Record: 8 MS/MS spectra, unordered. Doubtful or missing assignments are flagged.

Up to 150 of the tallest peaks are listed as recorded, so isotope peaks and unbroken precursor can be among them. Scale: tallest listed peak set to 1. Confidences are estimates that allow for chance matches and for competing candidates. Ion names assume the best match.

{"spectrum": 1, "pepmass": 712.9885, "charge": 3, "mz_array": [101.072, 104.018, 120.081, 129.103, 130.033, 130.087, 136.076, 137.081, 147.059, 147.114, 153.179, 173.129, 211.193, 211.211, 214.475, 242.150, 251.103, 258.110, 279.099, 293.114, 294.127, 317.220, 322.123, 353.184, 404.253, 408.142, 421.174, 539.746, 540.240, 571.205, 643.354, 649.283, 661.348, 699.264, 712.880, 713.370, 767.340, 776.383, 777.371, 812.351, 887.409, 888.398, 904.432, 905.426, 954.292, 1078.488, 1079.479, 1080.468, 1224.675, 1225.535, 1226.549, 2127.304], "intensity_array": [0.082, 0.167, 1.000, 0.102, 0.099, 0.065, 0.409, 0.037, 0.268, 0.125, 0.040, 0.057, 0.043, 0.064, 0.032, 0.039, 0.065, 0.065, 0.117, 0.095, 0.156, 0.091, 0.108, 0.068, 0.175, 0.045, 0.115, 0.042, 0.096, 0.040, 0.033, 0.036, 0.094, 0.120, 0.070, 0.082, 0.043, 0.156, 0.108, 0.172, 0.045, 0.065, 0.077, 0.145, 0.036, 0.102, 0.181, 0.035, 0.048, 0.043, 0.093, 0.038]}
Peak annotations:
147.11 y1 +K
317.22 y3 +GL
404.25 y4 +S
776.38 y7 +DEQ
905.43 y8 +Q[+0.9840]
1079.48 y9 +C[+71.0371]
540.24 y9^2
1226.55 y10 +F
279.10 b2 +YD
571.21 b4 +YE
699.26 b5 +Q
812.35 b6 +L
129.10 y1-18
130.09 y1-17
887.41 y8-18
888.40 y8-17
251.10 a2
242.15 int(QL)
258.11 int(EQ)
293.11 int(YE)
294.13 int(FC[+71.0371]-28)
322.12 int(FC[+71.0371])
408.14 int(DYE)
421.17 int(YEQ)
101.07 immonium Q
120.08 immonium F
136.08 immonium Y
137.08 immonium Y 13C
Proposed sequence: YDYEQLVFC[+71.0371]Q[+0.9840]DEQSGLK, likely

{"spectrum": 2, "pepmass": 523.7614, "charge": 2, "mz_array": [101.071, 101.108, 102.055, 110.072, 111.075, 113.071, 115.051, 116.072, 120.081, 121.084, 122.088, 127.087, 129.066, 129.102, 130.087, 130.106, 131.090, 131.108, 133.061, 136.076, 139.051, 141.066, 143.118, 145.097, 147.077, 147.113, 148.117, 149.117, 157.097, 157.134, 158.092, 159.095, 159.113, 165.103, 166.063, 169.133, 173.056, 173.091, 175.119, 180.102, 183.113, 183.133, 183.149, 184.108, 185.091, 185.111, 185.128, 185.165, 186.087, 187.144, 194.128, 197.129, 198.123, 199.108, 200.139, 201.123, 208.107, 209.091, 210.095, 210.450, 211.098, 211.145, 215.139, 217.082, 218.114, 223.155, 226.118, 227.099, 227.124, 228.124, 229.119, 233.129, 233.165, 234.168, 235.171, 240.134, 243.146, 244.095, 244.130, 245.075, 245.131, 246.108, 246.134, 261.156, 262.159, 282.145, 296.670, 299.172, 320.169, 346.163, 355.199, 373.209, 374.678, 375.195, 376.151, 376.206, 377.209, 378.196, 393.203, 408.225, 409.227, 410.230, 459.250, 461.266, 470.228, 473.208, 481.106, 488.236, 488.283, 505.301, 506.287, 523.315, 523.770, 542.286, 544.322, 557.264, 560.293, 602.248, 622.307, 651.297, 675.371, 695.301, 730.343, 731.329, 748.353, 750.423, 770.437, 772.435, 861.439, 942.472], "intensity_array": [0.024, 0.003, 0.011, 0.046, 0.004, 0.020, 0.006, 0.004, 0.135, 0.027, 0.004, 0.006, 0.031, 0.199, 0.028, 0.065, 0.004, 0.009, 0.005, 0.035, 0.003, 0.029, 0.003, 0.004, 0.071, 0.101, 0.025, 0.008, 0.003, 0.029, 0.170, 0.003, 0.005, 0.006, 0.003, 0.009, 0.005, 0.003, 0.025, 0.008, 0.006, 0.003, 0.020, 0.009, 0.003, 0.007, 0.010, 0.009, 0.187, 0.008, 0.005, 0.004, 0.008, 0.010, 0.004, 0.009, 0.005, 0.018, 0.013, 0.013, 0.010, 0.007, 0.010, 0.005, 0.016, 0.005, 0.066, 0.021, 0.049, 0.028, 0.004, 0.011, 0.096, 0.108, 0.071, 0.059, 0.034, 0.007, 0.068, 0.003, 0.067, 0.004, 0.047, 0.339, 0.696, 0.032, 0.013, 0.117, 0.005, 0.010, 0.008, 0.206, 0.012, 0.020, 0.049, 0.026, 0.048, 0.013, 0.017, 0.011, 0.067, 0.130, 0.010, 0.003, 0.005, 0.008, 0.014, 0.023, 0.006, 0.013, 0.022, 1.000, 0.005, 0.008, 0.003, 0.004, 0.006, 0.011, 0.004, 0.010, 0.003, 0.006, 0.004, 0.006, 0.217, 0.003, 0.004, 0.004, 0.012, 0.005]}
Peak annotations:
147.11 y1 +K
373.21 y3 +PE
488.24 y4 +D
651.30 y5 +Y
748.35 y6 +P
374.68 y6^2
861.44 y7 +I
186.09 b2 +NA
299.17 b3 +I
129.10 y1-18
130.09 y1-17
355.20 y3-18
470.23 y4-18
730.34 y6-18
731.33 y6-17
282.15 b3-17
158.09 a2
376.15 int(PYD)
602.25 int(PYDPE)
101.11 immonium K
102.06 immonium E
136.08 immonium Y
131.09 y1-17 13C
148.12 y1 13C
159.10 a2 13C
Proposed sequence: NAIPYDPEK, confident
Explained intensity: 27%; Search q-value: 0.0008

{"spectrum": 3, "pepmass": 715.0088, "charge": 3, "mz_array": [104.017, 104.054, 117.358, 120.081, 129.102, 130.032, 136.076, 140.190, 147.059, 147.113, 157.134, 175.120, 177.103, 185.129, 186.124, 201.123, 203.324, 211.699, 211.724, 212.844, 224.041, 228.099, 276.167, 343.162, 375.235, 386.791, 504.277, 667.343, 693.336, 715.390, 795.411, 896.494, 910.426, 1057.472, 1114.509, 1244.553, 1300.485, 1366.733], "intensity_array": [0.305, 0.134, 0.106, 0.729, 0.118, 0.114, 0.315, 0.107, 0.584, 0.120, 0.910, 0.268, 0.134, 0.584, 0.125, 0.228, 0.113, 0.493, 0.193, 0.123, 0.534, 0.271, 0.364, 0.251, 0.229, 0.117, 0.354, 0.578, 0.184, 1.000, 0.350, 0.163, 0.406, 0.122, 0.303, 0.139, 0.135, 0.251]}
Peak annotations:
175.12 y1 +R
276.17 y2 +T
375.24 y3 +V
504.28 y4 +E
667.34 y5 +Y
910.43 y7 +DQ
1114.51 y9 +GF
185.13 b2 +AL
157.13 a2
201.12 int(VT)
343.16 int(VEN)
120.08 immonium F
136.08 immonium Y
Proposed sequence: ALVENVASAC[+71.0371]GFDQYEVTR, probable

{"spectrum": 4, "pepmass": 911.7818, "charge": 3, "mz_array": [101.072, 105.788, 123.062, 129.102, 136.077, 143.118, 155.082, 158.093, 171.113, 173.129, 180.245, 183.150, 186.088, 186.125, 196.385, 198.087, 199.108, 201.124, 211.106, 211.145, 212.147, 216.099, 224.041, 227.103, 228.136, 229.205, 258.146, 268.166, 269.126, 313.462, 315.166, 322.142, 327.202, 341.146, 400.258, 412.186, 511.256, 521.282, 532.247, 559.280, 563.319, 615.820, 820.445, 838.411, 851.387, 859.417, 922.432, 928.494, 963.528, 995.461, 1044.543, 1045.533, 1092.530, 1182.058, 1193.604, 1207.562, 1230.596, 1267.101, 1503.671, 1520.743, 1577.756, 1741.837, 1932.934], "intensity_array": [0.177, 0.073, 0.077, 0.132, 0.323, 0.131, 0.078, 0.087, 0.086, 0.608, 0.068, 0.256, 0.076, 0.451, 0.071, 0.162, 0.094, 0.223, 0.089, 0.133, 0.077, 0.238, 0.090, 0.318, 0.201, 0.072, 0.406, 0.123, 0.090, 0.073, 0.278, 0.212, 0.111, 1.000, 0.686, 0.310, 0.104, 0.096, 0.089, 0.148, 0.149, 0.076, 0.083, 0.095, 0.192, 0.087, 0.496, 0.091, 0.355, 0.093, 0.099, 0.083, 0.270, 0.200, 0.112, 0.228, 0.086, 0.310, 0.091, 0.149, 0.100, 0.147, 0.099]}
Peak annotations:
559.28 y5
851.39 y7 +YE
922.43 y8 +A
1092.53 y10 +GI
1207.56 y11 +N(deam)
1182.06 y22^2
1267.10 y24^2 +GL
201.12 b2 +SI
258.15 b3 +G
158.09 y1-17
173.13 a2
228.14 int(GLG)
101.07 immonium Q
136.08 immonium Y
Proposed sequence: SIGLGAMNLHGYLAQN(deam)GIAYESPEAR, probable
Explained intensity: 33%; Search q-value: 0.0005

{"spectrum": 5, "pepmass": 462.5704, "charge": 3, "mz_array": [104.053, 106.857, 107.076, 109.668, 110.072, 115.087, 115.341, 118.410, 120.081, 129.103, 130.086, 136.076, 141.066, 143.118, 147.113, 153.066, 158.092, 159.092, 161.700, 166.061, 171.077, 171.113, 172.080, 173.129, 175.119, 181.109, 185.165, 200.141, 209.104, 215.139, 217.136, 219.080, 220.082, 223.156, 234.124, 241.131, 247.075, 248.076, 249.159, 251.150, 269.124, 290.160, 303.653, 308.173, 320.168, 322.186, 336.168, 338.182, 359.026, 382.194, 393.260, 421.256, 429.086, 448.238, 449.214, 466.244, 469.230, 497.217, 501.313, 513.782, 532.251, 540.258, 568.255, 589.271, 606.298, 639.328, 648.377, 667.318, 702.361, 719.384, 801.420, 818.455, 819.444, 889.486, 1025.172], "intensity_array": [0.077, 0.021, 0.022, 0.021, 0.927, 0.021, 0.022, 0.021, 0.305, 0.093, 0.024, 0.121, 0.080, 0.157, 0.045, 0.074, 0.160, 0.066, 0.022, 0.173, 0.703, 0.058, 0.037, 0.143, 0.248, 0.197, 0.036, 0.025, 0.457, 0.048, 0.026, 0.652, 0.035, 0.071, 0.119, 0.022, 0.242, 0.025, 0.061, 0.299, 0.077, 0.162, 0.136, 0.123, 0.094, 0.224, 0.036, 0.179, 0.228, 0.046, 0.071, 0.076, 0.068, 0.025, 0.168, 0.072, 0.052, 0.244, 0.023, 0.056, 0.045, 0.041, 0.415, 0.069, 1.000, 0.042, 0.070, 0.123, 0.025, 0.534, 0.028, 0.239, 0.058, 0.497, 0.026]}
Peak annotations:
175.12 y1 +R
338.18 y2 +Y
466.24 y3 +Q
606.30 y5 +GT(-h2o)
303.65 y5^2
719.38 y6 +L
818.46 y7 +V
889.49 y8 +A
513.78 y9^2 +H
247.08 b2 +DM
497.22 b4 +IH
568.26 b5 +A
667.32 b6 +V
158.09 y1-17
449.21 y3-17
532.25 y4-17
589.27 y5-17
702.36 y6-17
801.42 y7-17
219.08 a2
540.26 a5
639.33 a6
141.07 int(GT(-h2o))
143.12 int(AV-28)
171.11 int(AV)
181.11 int(HA-28)
209.10 int(HA)
223.16 int(IH-28)
251.15 int(IH)
269.12 int(GT(-h2o)Q)
308.17 int(HAV)
322.19 int(IHA)
421.26 int(IHAV)
104.05 immonium M
110.07 immonium H
136.08 immonium Y
220.08 a2 13C
248.08 b2 13C
Proposed sequence: DMIHAVLGT(-h2o)QYR, probable
Explained intensity: 73%; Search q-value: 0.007

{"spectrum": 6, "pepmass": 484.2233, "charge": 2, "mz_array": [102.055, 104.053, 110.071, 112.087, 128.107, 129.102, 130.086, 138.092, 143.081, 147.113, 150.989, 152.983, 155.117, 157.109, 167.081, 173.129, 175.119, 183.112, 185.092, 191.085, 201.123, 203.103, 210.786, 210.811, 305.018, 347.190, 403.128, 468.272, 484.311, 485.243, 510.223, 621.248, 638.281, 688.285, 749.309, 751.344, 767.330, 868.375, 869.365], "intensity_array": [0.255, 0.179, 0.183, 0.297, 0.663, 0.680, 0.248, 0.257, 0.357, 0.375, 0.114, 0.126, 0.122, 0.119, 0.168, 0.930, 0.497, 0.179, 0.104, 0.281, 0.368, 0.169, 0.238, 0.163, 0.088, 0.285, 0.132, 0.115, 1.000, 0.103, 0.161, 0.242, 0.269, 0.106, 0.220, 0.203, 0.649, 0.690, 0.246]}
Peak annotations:
147.11 y1 +K
347.19 y3 +AE
510.22 y4 +M(diox)
638.28 y5 +Q
767.33 y6 +E
868.38 y7 +T
201.12 b2 +VT
621.25 b5 +EQM(diox)
129.10 y1-18
130.09 y1-17
749.31 y6-18
183.11 b2-18
173.13 a2
102.06 immonium E
104.05 immonium M
Proposed sequence: VTEQM(diox)AEK, probable
Explained intensity: 49%; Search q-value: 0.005

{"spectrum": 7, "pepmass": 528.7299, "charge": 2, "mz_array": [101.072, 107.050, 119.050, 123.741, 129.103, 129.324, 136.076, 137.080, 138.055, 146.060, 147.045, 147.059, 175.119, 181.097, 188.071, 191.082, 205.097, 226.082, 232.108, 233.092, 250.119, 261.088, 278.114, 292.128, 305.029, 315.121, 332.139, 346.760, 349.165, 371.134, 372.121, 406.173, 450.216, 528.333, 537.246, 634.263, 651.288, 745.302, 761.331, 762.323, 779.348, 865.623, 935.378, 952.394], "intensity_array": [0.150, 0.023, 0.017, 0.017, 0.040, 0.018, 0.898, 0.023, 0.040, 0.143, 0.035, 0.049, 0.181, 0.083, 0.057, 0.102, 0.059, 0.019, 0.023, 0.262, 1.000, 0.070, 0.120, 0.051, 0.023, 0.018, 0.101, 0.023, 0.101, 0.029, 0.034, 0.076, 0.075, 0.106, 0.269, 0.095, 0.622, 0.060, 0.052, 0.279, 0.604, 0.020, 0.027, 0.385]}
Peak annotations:
175.12 y1 +R
349.17 y2 +C[+71.0371]
450.22 y3 +T
537.25 y4 +S
651.29 y5 +N
779.35 y6 +Q
278.11 b2 +NY
406.17 b3 +Q
332.14 y2-17
634.26 y5-17
761.33 y6-18
762.32 y6-17
261.09 b2-17
250.12 a2
292.13 int(YQ)
101.07 immonium Q
136.08 immonium Y
137.08 immonium Y 13C
Proposed sequence: NYQNSTC[+71.0371]R, probable

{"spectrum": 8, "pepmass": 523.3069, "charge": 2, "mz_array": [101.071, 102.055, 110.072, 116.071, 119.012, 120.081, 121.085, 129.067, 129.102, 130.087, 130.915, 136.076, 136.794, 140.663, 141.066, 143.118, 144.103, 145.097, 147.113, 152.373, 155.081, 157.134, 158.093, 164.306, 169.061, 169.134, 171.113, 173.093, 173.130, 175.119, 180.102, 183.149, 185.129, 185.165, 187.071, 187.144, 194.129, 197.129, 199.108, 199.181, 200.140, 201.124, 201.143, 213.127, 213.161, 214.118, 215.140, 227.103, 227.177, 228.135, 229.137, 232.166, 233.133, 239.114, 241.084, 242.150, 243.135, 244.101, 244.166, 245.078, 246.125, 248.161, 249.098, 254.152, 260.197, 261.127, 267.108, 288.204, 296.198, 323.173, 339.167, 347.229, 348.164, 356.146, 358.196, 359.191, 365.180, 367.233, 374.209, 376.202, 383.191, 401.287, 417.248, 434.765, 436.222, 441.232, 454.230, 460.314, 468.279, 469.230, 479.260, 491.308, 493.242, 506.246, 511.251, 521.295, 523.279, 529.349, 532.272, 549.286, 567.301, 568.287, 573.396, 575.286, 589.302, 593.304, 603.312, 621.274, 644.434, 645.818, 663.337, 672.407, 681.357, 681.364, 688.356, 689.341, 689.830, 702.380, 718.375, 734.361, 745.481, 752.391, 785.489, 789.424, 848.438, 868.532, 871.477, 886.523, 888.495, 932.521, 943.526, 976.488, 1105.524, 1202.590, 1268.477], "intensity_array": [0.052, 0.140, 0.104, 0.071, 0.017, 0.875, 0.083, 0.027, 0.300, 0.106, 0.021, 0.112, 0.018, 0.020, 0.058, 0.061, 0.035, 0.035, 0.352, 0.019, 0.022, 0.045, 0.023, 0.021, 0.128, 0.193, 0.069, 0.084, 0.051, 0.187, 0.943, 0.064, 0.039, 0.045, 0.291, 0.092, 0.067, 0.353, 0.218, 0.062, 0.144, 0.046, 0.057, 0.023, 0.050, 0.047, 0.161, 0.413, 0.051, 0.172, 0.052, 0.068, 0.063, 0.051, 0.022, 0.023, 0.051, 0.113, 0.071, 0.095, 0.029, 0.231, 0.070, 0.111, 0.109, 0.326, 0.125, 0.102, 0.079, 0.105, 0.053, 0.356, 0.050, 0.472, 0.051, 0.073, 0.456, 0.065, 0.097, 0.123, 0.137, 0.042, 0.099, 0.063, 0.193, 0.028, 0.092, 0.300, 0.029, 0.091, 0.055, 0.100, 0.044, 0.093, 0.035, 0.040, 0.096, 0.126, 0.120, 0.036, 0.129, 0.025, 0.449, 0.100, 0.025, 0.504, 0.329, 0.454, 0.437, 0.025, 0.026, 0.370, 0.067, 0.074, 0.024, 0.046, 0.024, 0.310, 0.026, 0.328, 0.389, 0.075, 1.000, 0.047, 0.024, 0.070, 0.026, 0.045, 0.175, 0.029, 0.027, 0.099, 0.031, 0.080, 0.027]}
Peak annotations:
175.12 y1 +R
288.20 y2 +L
401.29 y3 +I
529.35 y4 +Q
672.41 y5 +E(me)
785.49 y6 +L
932.52 y7 +M(ox)
261.13 b2 +LM(ox)
374.21 b3 +L
158.09 y1-17
868.53 y7-64
197.13 b2-64
233.13 a2
491.31 precursor-64^2
101.07 immonium Q
Proposed sequence: LM(ox)LE(me)QILR, possible

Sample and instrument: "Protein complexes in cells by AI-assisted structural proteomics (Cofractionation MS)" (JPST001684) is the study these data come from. Organism(s): Bacillus subtilis subsp. subtilis str. 168. Proteins were subjected to digestion with trypsin. Acquired on Q Exactive.